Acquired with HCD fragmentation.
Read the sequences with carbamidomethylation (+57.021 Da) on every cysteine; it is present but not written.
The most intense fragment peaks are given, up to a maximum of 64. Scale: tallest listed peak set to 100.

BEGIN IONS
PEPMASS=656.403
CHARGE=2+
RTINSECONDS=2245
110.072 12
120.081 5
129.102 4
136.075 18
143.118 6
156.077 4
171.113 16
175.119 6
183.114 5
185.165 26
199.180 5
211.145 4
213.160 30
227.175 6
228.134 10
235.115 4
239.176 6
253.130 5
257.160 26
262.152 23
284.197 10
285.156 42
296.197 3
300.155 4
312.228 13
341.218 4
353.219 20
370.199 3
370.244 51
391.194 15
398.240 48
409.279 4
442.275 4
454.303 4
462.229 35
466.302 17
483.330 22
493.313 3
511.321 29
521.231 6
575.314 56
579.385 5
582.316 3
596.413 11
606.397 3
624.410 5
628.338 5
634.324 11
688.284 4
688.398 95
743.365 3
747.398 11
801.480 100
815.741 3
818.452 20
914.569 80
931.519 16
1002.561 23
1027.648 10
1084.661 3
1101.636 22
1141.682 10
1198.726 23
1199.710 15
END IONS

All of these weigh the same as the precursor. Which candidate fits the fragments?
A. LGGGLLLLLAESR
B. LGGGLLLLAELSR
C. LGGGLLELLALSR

Answer: A
Matched b and y fragment ions: 18 for A, 16 for B and 13 for C.

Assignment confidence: 99%
Fragment matches: {"801.480": "y7", "688.398": "y6", "914.569": "y8", "575.314": "y5", "370.244": "a5", "398.240": "b5", "285.156": "b4", "462.229": "y4", "511.321": "b6", "257.160": "a4", "262.152": "y2", "1198.726": "y12", "483.330": "a6", "171.113": "b2", "391.194": "y3", "596.413": "a7", "1141.682": "y11", "228.134": "b3", "284.197": "int GLL", "1027.648": "y9", "143.118": "a2", "175.119": "y1", "227.175": "int LL", "199.180": "int LL-CO", "624.410": "b7", "341.218": "int GGLL", "1084.661": "y10", "606.397": "b7-H2O", "493.313": "b6-H2O"}